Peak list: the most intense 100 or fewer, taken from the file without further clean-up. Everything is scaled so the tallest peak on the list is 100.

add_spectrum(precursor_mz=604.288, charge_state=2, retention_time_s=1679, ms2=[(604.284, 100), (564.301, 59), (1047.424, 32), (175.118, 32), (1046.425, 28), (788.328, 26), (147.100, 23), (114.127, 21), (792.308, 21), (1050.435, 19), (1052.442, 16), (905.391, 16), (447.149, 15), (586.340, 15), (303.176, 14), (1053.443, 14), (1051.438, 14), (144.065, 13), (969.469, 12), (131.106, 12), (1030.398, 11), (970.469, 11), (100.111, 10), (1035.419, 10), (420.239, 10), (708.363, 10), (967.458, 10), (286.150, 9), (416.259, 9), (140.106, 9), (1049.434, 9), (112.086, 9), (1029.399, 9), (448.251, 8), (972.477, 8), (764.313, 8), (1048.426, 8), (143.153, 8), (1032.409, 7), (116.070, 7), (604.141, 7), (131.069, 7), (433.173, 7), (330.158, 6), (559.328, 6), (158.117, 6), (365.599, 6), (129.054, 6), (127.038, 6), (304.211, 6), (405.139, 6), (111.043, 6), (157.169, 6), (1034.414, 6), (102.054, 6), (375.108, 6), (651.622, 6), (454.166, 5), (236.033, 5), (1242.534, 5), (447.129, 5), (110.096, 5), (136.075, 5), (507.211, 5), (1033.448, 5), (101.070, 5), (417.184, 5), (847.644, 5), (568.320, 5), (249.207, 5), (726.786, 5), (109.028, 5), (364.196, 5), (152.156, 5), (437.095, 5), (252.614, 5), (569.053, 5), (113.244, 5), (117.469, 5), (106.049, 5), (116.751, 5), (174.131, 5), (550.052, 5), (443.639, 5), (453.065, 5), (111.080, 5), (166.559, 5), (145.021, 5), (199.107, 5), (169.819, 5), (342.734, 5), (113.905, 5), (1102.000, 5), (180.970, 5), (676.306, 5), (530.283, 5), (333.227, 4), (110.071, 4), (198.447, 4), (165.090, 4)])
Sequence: (+42.01)-MSSGASASALQR (good)
PTMs: acetylation on the N-terminus | Calculated monoisotopic mass: 1206.5663 Da | Bonds covered: 4 of 11 | From protein: Guanine nucleotide-binding protein G(I)/G(S)/G(O) subunit gamma-10 (GNG10, P50151) | Residues: 1-12 | Order taken from the database: M1-G4, A5-A9
Peak labels: y_1+ (175.118); y_2+ (303.176); y_3+ (416.259); b_4+ (405.139); b_9+ (792.308); b_10+ (905.391); b_11+ (1033.448); y_2-NH3+ (286.150); a_9+ (764.313); p++ (604.284); imm. Q (101.070); imm. R-NH3 (112.086)

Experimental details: Taxonomy: Homo sapiens. Recorded for this sample: strain: SU.86.86; material: pancreatic cancer cells. Enzyme: trypsin. Peptides were fragmented with HCD and the spectra were recorded on Orbitrap Exploris 480.